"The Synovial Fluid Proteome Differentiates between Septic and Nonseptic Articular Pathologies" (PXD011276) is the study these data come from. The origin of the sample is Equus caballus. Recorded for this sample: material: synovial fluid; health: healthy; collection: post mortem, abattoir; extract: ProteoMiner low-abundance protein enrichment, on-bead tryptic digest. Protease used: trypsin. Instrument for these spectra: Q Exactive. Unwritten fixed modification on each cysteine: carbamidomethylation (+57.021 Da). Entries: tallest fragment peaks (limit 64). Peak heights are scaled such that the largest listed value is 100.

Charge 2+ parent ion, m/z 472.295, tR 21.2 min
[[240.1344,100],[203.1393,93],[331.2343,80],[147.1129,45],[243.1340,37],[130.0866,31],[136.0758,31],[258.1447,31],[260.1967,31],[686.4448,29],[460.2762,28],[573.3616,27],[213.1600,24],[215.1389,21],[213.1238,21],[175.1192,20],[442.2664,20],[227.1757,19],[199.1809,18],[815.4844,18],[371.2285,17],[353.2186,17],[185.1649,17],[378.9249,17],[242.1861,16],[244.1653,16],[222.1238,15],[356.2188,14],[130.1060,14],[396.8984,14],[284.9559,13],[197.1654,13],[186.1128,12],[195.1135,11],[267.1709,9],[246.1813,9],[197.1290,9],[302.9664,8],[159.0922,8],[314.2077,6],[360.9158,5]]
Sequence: KEIEIAIK
Confidence: 0.95
Formula: C43H78N10O13
Backbone bonds with an ion: 6 of 7
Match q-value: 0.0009
Source protein: RNA-directed DNA polymerase (A0A3Q2HNW1)
Residues: 347-354
Protein's organism: Equus caballus
Precursor neutral mass: 942.575 Da
Order not shown by the fragments: E4-I5
Fragment ions:
[[240.1344,100] b2-H2O+,[203.1393,93] unknown,[331.2343,80] y3+,[147.1129,45] y1+,[243.1340,37] EI internal,[130.0866,31] y1-NH3+,[136.0758,31] unknown,[258.1447,31] b2+,[260.1967,31] y2+,[686.4448,29] y6+,[460.2762,28] unknown,[573.3616,27] y5+,[213.1600,24] unknown,[215.1389,21] EI-CO internal,[213.1238,21] unknown,[175.1192,20] unknown,[442.2664,20] unknown,[227.1757,19] unknown,[199.1809,18] unknown,[815.4844,18] y7+,[371.2285,17] b3+,[353.2186,17] b3-H2O+,[185.1649,17] unknown,[378.9249,17] unknown,[242.1861,16] y2-H2O+,[244.1653,16] unknown,[222.1238,15] unknown,[356.2188,14] IEI internal,[130.1060,14] unknown,[396.8984,14] unknown,[284.9559,13] unknown,[197.1654,13] unknown,[186.1128,12] unknown,[195.1135,11] unknown,[267.1709,9] unknown,[246.1813,9] unknown,[197.1290,9] unknown,[302.9664,8] unknown,[159.0922,8] unknown,[314.2077,6] y3-NH3+,[360.9158,5] unknown]